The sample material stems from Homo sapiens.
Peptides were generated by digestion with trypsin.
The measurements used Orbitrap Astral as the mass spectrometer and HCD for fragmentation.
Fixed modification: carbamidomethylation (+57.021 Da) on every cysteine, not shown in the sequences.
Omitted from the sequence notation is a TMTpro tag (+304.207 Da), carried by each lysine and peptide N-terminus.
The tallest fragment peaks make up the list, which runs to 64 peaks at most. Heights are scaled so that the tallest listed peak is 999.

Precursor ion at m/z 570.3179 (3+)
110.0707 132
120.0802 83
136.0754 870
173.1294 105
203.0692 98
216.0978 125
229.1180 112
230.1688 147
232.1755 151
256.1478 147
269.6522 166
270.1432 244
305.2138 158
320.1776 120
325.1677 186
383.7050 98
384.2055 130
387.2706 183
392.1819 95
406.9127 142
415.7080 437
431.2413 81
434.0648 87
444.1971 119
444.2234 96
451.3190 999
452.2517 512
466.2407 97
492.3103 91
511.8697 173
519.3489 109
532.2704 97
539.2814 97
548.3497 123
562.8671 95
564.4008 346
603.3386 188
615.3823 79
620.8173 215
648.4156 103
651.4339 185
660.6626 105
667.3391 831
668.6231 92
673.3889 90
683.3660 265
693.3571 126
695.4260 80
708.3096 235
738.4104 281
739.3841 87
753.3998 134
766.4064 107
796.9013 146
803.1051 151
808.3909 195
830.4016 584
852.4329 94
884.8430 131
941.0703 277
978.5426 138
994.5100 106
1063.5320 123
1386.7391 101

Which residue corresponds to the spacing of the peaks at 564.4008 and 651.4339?
The gap is 87.0331, which matches serine (S), residue mass 87.0320.

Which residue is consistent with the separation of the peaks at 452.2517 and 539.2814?
Subtraction gives 87.0297, which matches the residue mass of serine (S) (87.0320).

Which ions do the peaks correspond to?
451.3190 → y1 +K
564.4008 → y2 +L
651.4339 → y3 +S
452.2517 → b1 +M[Oxidation]
539.2814 → b2 +S
667.3391 → b3 +Q
830.4016 → b4 +Y
603.3386 → b3-CH4SO
766.4064 → b4-CH4SO
994.5100 → b6-CH4SO
392.1819 → internal-YLD
136.0754 → imm. Y
305.2138 → cleaved tag

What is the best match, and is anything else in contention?
* M[Oxidation]SQYLDSLK (very strong)

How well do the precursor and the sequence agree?
Calculated m/z: 570.3194; error: -2.6 ppm.

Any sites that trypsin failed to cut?
Count: 0.